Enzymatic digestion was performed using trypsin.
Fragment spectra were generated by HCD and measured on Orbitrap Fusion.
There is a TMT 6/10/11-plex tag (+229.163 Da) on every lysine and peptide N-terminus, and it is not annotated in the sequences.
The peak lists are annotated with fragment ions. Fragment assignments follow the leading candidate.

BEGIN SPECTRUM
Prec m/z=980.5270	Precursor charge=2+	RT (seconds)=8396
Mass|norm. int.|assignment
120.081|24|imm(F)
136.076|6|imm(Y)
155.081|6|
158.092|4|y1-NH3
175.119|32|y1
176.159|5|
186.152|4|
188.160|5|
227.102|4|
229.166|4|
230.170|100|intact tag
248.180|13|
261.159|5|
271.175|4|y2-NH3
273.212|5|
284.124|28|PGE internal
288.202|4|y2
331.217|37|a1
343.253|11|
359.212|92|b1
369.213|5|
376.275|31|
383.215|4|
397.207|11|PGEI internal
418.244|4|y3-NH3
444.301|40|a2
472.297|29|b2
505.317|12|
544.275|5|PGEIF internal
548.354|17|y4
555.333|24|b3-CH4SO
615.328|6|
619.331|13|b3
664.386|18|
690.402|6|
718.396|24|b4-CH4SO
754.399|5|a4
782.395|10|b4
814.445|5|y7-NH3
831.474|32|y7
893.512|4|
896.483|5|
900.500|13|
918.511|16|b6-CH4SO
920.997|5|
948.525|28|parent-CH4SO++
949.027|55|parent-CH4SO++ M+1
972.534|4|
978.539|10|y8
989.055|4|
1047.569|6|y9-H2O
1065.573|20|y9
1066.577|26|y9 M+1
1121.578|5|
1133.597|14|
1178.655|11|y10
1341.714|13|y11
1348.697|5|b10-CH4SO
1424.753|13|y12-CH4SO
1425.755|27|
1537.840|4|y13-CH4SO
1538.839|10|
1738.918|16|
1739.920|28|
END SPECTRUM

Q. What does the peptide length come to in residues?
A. Peptide length = 14 residues.

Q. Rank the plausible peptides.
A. EIM[+15.9949]YISFPGEIFLR (near certain)

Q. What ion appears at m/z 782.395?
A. The ion observed at m/z 782.395 is b4. It represents the first 4 residues (EIMY), charge 1+.

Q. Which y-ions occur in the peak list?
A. y1, y2, y4, y7, y8, y9, y10 and y11.

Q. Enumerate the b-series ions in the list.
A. b1, b2, b3 and b4.